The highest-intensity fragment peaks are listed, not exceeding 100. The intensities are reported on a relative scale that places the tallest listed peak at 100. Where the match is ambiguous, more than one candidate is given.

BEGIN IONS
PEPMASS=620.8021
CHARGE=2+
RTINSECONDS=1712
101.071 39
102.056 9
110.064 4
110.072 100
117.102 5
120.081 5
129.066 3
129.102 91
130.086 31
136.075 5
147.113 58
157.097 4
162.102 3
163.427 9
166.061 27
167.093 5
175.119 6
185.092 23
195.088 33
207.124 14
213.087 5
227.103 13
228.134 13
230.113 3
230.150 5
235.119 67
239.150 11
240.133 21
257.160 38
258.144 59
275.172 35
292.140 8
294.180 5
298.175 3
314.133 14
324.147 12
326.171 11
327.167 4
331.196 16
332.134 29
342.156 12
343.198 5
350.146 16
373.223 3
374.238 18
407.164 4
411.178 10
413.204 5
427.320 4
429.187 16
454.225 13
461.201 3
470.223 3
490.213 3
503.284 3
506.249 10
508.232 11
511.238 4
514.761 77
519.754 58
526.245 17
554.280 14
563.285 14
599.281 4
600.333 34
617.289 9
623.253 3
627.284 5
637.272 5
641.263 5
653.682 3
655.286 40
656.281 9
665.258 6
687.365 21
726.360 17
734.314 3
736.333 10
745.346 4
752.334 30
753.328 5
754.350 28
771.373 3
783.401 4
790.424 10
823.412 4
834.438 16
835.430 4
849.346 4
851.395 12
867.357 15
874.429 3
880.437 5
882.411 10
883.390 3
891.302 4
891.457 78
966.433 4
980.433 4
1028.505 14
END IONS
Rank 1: DPHGFSPEVQK - confident, 99%
PTMs: none
Chemical formula: C55H81N15O18
Calculated mass: 1239.5884 Da
Mass error: +1.0 ppm
Share of listed intensity explained: 68%
Bonds covered: 10 of 10
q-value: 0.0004
Organism: Sus scrofa
Order not shown by the fragments: none
Fragment annotation: 101.071 Imm-Q | 102.056 Imm-E | 110.072 Imm-H | 120.081 Imm-F | 129.102 y1-H2O | 130.086 y1-NH3 | 147.113 y1 | 167.093 internal-HG-CO | 185.092 a2 | 195.088 internal-HG | 207.124 internal-PH-CO | 213.087 b2 | 227.103 internal-PE | 228.134 internal-VQ | 235.119 internal-PH | 257.160 y2-H2O | 258.144 y2-NH3 | 275.172 y2 | 292.140 internal-PHG | 314.133 internal-SPE | 326.171 internal-PEV | 332.134 b3-H2O | 342.156 internal-HGF | 350.146 b3 | 374.238 y3 | 407.164 b4 | 413.204 internal-SPEV | 429.187 internal-HGFS | 461.201 internal-FSPE | 503.284 y4 | 506.249 y9-NH3(2+) | 514.761 y9(2+) | 554.280 y10-H2O(2+) | 563.285 y10(2+) | 600.333 y5 | 623.253 b6-H2O | 641.263 b6 | 687.365 y6 | 834.438 y7 | 849.346 b8-H2O | 867.357 b8 | 874.429 y8-NH3 | 891.457 y8 | 966.433 b9 | 1028.505 y9

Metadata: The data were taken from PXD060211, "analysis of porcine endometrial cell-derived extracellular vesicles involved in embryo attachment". The biological source of the sample is Sus scrofa domesticus. Experimental condition: strain: primary endometrial cells; material: extracellular vesicles from cell culture medium; medium: DMEM without fetal bovine serum. Cleavage enzyme: trypsin. The experiment used Q Exactive as its mass spectrometer.